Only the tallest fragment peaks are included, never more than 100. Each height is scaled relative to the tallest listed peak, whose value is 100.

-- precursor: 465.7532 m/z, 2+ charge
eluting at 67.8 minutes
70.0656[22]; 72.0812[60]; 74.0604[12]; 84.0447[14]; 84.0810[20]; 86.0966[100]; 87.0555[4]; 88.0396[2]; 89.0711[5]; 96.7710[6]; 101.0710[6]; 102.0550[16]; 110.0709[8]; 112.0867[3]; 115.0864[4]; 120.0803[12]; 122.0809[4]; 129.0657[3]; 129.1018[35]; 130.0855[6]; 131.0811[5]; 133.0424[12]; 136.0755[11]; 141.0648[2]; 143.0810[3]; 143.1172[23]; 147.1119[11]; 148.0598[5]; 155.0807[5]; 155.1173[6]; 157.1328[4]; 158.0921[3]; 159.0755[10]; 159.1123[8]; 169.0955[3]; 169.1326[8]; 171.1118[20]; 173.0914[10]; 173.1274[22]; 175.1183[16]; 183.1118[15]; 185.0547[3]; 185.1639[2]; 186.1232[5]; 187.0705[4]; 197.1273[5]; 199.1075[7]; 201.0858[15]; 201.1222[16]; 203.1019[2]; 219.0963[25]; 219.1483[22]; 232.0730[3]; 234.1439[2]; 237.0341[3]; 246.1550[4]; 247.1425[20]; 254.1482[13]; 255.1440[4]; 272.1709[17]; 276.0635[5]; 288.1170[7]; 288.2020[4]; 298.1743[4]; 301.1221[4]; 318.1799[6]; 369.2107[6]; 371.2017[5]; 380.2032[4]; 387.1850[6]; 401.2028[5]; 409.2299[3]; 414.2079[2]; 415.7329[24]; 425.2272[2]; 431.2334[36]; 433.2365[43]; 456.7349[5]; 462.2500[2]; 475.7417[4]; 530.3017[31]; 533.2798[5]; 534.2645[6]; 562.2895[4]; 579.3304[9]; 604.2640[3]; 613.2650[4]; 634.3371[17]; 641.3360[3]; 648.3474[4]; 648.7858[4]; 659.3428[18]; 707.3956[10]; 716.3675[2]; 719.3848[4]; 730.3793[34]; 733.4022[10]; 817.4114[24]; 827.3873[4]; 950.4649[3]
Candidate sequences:
1. LSAEVGQAR 99%
Modified residues: none
Calculated monoisotopic mass: 929.4930 Da
Precursor mass error: -1.3 ppm
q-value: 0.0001
Measured neutral mass: 929.492 Da
Matched peaks: 72.08 = Imm-V, 84.04 = Imm-E-H2O, 86.10 = Imm-L/I, 101.07 = Imm-Q, 102.06 = Imm-E, 112.09 = Imm-R-NH3, 158.09 = y1-NH3, 173.13 = a2, 175.12 = y1, 183.11 = b2-H2O, 201.12 = b2, 246.16 = y2, 254.15 = b3-H2O, 288.12 = int SAE, 387.19 = int SAEV, 401.20 = b4, 414.21 = y4-NH3, 431.23 = y4, 530.30 = y5, 641.34 = y6-H2O, 659.34 = y6, 730.38 = y7, 817.41 = y8

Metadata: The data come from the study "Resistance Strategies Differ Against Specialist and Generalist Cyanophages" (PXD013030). Sample conditions: organism: Synechococcus; treatment: cyanophage infection. Protease: trypsin. MS/MS on Q Exactive, fragmentation by HCD.